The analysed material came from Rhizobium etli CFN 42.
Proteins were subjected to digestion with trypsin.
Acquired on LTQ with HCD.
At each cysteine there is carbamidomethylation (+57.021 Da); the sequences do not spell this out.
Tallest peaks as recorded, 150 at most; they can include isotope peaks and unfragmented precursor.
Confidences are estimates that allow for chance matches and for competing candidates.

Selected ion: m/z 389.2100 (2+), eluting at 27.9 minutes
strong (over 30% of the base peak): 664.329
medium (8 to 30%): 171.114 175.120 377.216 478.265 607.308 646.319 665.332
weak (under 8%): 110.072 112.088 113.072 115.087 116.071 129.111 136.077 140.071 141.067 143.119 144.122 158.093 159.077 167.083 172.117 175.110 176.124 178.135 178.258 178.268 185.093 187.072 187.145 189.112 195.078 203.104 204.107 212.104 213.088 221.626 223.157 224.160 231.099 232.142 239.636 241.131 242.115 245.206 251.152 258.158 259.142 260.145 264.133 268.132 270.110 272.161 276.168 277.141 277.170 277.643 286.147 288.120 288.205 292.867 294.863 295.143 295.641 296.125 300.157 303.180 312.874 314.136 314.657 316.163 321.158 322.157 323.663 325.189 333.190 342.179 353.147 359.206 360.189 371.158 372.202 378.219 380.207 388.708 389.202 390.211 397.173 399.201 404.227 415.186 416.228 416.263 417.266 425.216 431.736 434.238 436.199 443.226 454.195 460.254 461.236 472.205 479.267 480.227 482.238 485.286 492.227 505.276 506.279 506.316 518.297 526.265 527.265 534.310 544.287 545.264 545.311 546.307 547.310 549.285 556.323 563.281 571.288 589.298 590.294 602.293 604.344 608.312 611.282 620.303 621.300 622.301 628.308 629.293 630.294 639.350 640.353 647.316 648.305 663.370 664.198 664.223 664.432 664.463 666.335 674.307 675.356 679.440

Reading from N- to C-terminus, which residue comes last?
R = arginine.

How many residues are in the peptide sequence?
Number of residues: 7.

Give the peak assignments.
  175.12 y1 +R
  276.17 y2 +T
  377.22 y3 +T
  478.27 y4 +T
  239.64 y4²⁺
  607.31 y5 +E
  664.33 y6 +G
  171.11 b2 +LG
  300.16 b3 +E
  158.09 y1-NH3
  258.16 y2-H2O
  259.14 y2-NH3
  359.21 y3-H2O
  360.19 y3-NH3
  460.25 y4-H2O
  461.24 y4-NH3
  589.30 y5-H2O
  646.32 y6-H2O
  323.66 y6-H2O²⁺
  143.12 a2
  272.16 a3
  380.21 parent-H2O²⁺
  159.08 internal GE-CO
  175.11 internal TT-CO
  185.09 internal TT-H2O
  187.07 internal GE
  203.10 internal TT
  213.09 internal ET-H2O
  231.10 internal ET
  270.11 internal GET-H2O
  288.12 internal GET
  112.09 imm(R-NH3)
  144.12 a2 isotope
  172.12 b2 isotope
  176.12 y1 isotope
  204.11 internal TT isotope
  260.15 y2-NH3 isotope
  277.17 y2 isotope
  378.22 y3 isotope
  479.27 y4 isotope
  608.31 y5 isotope
  647.32 y6-H2O isotope
  665.33 y6 isotope
  666.34 y6 2nd isotope

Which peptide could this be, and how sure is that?
LGETTTR, probability 99%

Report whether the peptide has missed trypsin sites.
No missed cleavages.